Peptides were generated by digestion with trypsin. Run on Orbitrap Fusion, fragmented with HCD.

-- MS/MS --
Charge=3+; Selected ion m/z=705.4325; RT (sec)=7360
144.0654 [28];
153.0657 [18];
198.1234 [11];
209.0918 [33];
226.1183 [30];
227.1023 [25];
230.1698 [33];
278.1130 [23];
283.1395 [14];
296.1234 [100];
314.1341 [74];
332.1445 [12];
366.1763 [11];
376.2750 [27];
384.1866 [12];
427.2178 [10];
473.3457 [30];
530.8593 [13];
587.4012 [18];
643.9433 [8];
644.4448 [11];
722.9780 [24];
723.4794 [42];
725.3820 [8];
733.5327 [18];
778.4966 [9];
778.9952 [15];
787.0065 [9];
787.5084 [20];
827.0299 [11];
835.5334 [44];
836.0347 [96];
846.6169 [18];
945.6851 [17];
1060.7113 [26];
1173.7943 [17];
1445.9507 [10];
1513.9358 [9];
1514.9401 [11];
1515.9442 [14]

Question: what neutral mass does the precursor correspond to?
(m/z − 1.00728) × 3 = 2113.276 Da.

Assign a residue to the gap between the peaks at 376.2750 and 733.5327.
Between the peaks lies a gap of 357.2577, matching lysine (K) with a TMT 6/10/11-plex tag, for which the residue mass is 357.2579.

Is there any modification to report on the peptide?
Yes, it has acetylation on the N-terminus, a TMT 6/10/11-plex tag on K14 and a TMT 6/10/11-plex tag on K15.

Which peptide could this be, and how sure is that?
[+42.0106]-TTSIPQGTLLDVLK[+229.1629]K[+229.1629] - very strong, 99%

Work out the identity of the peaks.
b1+ (144.0654); int. PQ-CO (198.1234); int. PQ (226.1183); b2-H2O+ (227.1023); intact tag (230.1698); int. PQG (283.1395); b3-H2O+ (314.1341); b3+ (332.1445); y1+ (376.2750); int. PQGT (384.1866); b4-H2O+ (427.2178); y4++ (473.3457); y5++ (530.8593); y6++ (587.4012); y7++ (643.9433); y7++ iso1 (644.4448); y9++ (722.9780); y2+ (733.5327); y10-NH3++ (778.4966); y10-NH3++ iso1 (778.9952); y10++ (787.0065); y11++ (835.5334); y3+ (846.6169); y4+ (945.6851); y5+ (1060.7113); y6+ (1173.7943)

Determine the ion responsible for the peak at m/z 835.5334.
The identity of the m/z 835.5334 peak is y11++: the last 11 residues (PQGTLLDVLKK), charge 2+.